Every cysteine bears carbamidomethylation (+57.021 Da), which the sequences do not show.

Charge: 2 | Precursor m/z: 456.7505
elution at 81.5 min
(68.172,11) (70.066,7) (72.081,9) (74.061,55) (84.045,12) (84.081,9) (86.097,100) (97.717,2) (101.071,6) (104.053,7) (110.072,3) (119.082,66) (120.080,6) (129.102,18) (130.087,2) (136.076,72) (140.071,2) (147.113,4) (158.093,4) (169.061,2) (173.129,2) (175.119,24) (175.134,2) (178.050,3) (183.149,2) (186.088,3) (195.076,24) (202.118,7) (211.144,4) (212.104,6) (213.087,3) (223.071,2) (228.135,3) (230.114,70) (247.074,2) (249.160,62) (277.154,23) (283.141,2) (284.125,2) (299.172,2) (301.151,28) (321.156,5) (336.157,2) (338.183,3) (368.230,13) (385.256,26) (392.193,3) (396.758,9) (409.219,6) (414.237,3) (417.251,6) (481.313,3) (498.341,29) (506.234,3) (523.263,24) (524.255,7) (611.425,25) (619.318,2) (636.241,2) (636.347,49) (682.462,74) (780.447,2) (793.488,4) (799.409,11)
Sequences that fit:
1) LYINAYR - 0.99
Molecular formula: C43H65N11O11; Calculated monoisotopic mass: 911.4865 Da; Error: -0.1 ppm; Cleavages seen: 6 of 6; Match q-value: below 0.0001; Measured neutral mass: 911.486 Da; Stretches of unproven order: none
Fragment annotation: y1+ 175.119; y2+ 338.183; y3+ 409.219; y4+ 523.263; y5+ 636.347; y6+ 799.409; b2+ 277.154; y1-NH3+ 158.093; y2-NH3+ 321.156; y3-NH3+ 392.193; y4-NH3+ 506.234; y5-NH3+ 619.318; a2+ 249.160; int INA 299.172; Imm-L/I 86.097; Imm-Y 136.076
Probably co-isolated: TQAILPLR, 2+, precursor 456.29. Ions: b2+ 230.114; b3+ 301.151; y3+ 385.256; b4+ 414.237; y4+ 498.341; y5+ 611.425; y6+ 682.462

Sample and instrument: The sample material stems from Staphylococcus aureus. Experimental condition: material: cytoplasmic proteins; method: label-free nanoLC-MS/MS. Digestion was done with trypsin.